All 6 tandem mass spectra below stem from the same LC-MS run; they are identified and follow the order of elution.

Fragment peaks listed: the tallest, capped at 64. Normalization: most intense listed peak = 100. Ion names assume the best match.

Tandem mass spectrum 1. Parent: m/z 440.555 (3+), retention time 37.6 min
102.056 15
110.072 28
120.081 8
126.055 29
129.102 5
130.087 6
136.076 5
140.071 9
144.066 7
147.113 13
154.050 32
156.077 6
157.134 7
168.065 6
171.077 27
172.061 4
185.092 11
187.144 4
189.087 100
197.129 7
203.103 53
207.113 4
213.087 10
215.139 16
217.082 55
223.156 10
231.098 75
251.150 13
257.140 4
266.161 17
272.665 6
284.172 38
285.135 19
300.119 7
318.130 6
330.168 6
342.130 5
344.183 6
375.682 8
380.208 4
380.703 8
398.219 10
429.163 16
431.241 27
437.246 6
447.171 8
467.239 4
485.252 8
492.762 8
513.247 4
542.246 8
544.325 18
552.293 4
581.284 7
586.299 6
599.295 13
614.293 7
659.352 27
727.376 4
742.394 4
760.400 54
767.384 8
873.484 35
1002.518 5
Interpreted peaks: 102.056: immonium E, 110.072: immonium H, 120.081: immonium F, 129.102: y1-H2O, 130.087: y1-NH3, 147.113: y1, 187.144: int. IT-CO, 189.087: a2, 197.129: int. IT-H2O, 203.103: int. ET-CO, 213.087: int. ET-H2O, 215.139: int. IT, 217.082: b2, 231.098: int. ET, 257.140: int. FH-CO, 266.161: y2-H2O, 272.665: y4^2+, 284.172: y2, 285.135: int. FH, 300.119: b3-H2O, 318.130: b3, 330.168: int. ITD, 344.183: int. TEI, 380.703: y6^2+, 398.219: int. IFH, 429.163: b4-H2O, 431.241: y3, 437.246: y7^2+, 447.171: b4, 492.762: y8-H2O^2+, 513.247: int. DIFH, 542.246: b5-H2O, 544.325: y4, 552.293: y9^2+, 659.352: y5, 742.394: y6-H2O, 760.400: y6, 873.484: y7, 1002.518: y8
Best candidate: SETEITDIFHK
Assignment confidence: confident, 99%

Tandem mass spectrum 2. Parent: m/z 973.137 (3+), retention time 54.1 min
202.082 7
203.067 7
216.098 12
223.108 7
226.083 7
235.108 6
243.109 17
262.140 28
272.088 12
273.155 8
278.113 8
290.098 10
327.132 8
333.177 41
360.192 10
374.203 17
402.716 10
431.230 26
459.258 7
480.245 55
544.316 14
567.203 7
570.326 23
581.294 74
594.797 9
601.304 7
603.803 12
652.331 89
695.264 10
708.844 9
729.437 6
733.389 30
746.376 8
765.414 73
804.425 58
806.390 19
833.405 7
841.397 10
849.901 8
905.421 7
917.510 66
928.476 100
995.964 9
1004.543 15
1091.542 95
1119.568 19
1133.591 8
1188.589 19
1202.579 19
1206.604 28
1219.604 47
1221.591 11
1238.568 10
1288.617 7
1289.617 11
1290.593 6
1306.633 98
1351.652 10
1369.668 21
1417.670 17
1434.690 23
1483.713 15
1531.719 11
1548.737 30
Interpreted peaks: 203.067: int. SD, 216.098: int. QS, 235.108: int. YA, 243.109: int. NQ, 262.140: y2, 272.088: int. SDS-H2O, 273.155: int. SGK, 278.113: int. YN, 290.098: int. SDS, 327.132: int. YY, 333.177: y3, 360.192: int. PVY, 374.203: b4, 402.716: b8^2+, 431.230: int. PVYA, 459.258: b9^2+, 480.245: y4, 544.316: int. PVYAI, 570.326: b6, 581.294: y5, 594.797: b12-H2O^2+, 601.304: y10-H2O^2+, 603.803: b12^2+, 652.331: y6, 708.844: y12-H2O^2+, 733.389: b7, 765.414: y7, 804.425: b8, 806.390: b15^2+, 841.397: b16-NH3^2+, 849.901: b16^2+, 905.421: b17-NH3^2+, 917.510: b9, 928.476: y8, 1004.543: b10, 1091.542: y9, 1119.568: b11, 1188.589: b12-H2O, 1202.579: y10-NH3, 1206.604: b12, 1219.604: y10, 1288.617: y11-H2O, 1289.617: y11-NH3, 1306.633: y11, 1351.652: b13-H2O, 1369.668: b13, 1417.670: y12-NH3, 1434.690: y12, 1483.713: b14, 1531.719: y13-NH3, 1548.737: y13
Best candidate: TSGKPVYAISDSYNQSQYYLATFADK
Assignment confidence: confident, 99%

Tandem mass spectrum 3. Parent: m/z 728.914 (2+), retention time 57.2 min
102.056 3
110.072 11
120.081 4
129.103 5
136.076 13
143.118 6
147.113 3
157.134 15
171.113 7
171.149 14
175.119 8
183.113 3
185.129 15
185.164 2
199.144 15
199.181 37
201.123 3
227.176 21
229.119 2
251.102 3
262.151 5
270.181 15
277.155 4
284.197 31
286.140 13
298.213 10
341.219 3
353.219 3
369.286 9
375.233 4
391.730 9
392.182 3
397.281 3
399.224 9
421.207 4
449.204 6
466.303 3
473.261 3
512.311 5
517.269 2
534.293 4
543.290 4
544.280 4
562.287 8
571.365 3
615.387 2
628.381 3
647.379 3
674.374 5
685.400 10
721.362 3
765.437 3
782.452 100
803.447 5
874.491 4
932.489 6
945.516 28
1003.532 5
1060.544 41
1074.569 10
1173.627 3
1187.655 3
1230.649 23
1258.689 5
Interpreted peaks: 136.076: immonium Y, 143.118: int. LG-CO, 171.113: int. LG, 175.119: y1, 183.113: int. LS-H2O, 199.181: a2, 201.123: int. LS, 227.176: b2, 229.119: int. LD, 262.151: y2, 284.197: b3, 286.140: int. GLD, 369.286: a4, 375.233: y3, 391.730: y8^2+, 392.182: int. LDY, 397.281: b4, 399.224: int. LGLD, 449.204: int. GLDY, 473.261: y9^2+, 512.311: b5, 628.381: y6, 685.400: y7, 782.452: y8, 945.516: y9, 1060.544: y10, 1173.627: y11, 1230.649: y12
Best candidate: LLGLDYPGGPVLSR
Assignment confidence: confident, 99%

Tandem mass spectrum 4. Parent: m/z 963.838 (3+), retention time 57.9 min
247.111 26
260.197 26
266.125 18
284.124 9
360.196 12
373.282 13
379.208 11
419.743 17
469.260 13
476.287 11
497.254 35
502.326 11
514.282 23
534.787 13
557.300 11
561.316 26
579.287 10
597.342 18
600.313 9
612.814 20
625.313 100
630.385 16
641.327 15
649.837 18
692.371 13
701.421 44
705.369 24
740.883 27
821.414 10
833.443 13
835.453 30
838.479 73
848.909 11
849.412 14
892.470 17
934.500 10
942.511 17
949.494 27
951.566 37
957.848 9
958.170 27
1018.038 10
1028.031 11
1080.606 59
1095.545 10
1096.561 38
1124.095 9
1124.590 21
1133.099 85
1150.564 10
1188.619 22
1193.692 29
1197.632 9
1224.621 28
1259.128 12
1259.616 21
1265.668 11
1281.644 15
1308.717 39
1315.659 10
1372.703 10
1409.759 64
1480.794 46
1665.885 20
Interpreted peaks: 247.111: b2, 260.197: y2, 266.125: int. HQ, 360.196: b3, 373.282: y3, 379.208: int. IHQ, 419.743: y7^2+, 469.260: a4, 476.287: y8^2+, 497.254: b4, 502.326: y4, 561.316: b5-CH4SO, 600.313: int. PLGGFQ, 612.814: b11^2+, 625.313: b5, 630.385: y5, 641.327: b12^2+, 701.421: y6, 833.443: y15^2+, 835.453: b7, 838.479: y7, 848.909: b16^2+, 849.412: b16^2+ isotope, 892.470: b8, 942.511: prec-CH4SO^3+, 949.494: b9, 951.566: y8, 958.170: prec-NH3^3+, 1028.031: y19^2+, 1080.606: y9, 1096.561: b10, 1124.095: y21-H2O^2+, 1124.590: y21-NH3^2+, 1133.099: y21^2+, 1188.619: y22-NH3^2+, 1193.692: y10, 1224.621: b11, 1259.128: b23^2+, 1259.616: b23^2+ isotope, 1265.668: y23^2+, 1281.644: b12, 1308.717: y11, 1315.659: b24^2+, 1409.759: y12, 1665.885: y15
Best candidate: VM(+15.99)IHQPLGGFQGQATDIEIHAQEILK
Assignment confidence: confident, 99%

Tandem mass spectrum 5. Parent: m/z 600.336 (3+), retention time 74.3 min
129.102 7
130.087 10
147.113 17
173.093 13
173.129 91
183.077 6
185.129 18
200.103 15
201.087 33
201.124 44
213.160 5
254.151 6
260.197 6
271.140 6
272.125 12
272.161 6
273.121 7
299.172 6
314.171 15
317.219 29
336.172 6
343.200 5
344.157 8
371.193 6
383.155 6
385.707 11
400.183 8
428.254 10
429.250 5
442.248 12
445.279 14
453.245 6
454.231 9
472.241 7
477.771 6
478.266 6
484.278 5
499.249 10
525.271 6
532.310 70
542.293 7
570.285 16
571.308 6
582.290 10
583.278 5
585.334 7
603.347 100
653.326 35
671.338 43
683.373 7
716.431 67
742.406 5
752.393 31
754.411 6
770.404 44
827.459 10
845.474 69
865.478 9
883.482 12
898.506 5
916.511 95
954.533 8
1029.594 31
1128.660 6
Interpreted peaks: 129.102: y1-H2O, 130.087: y1-NH3, 147.113: y1, 173.093: int. AE-CO, 173.129: a2, 183.077: int. AE-H2O, 185.129: int. IA, 200.103: int. AQ, 201.087: int. AE, 201.124: b2, 213.160: int. VI, 254.151: b3-H2O, 260.197: y2, 271.140: int. AQA, 272.125: int. AEA, 272.161: b3, 273.121: int. SQG, 299.172: int. VAQ, 314.171: int. IAE, 317.219: y3, 344.157: int. ASQG, 371.193: int. AEAV, 400.183: int. AQAE, 428.254: y4-NH3, 429.250: y4-NH3 isotope, 445.279: y4, 453.245: b5-H2O, 454.231: b5-NH3, 532.310: y5, 582.290: b6-H2O, 583.278: b6-NH3, 585.334: y6-H2O, 603.347: y6, 653.326: b7-H2O, 671.338: b7, 716.431: y7, 742.406: a8, 752.393: b8-H2O, 770.404: b8, 827.459: y8-H2O, 845.474: y8, 865.478: b9-H2O, 883.482: b9, 898.506: y9-H2O, 916.511: y9, 954.533: b10, 1029.594: y10, 1128.660: y11
Best candidate: TVAQAEAVIAELASQGLK
Assignment confidence: confident, 99%

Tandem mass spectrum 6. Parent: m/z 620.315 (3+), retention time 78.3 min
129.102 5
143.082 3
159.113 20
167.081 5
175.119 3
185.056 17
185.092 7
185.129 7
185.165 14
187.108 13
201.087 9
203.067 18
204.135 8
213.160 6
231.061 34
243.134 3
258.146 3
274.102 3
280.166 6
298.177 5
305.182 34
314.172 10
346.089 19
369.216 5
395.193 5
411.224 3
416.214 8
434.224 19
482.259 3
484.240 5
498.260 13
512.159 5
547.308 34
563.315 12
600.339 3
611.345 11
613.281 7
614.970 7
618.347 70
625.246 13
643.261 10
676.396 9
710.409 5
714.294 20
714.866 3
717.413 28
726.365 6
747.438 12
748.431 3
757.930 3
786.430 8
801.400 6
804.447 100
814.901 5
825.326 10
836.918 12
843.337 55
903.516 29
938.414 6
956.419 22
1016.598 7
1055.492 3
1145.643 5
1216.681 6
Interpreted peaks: 129.102: y1-H2O, 167.081: int. PS-H2O, 185.092: int. PS, 185.129: int. LA, 185.165: int. LV-CO, 187.108: y2-NH3, 201.087: int. AE, 203.067: a2, 204.135: y2, 213.160: int. LV, 231.061: b2, 243.134: int. EL, 258.146: int. SVA, 280.166: int. PSL-H2O, 298.177: int. PSL, 305.182: y3, 314.172: int. LAE, 346.089: b3, 369.216: int. PSLA, 416.214: y4-H2O, 434.224: y4, 498.260: int. PSLAE, 512.159: b5-H2O, 547.308: y5, 600.339: y6-H2O, 611.345: int. PSLAEL, 618.347: y6, 625.246: b6-H2O, 643.261: b6, 714.294: b7, 717.413: y7, 786.430: y8-H2O, 804.447: y8, 825.326: b8-H2O, 843.337: b8, 903.516: y9, 938.414: b9-H2O, 956.419: b9, 1016.598: y10, 1055.492: b10, 1145.643: y11, 1216.681: y12
Best candidate: DDDPSLAELVSVALETGK
Assignment confidence: confident, 99%

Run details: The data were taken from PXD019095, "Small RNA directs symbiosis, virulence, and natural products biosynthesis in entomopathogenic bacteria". The sample material stems from Photorhabdus laumondii. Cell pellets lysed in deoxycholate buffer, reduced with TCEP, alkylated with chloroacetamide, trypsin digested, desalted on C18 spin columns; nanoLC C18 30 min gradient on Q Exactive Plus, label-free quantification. Proteins were subjected to digestion with trypsin.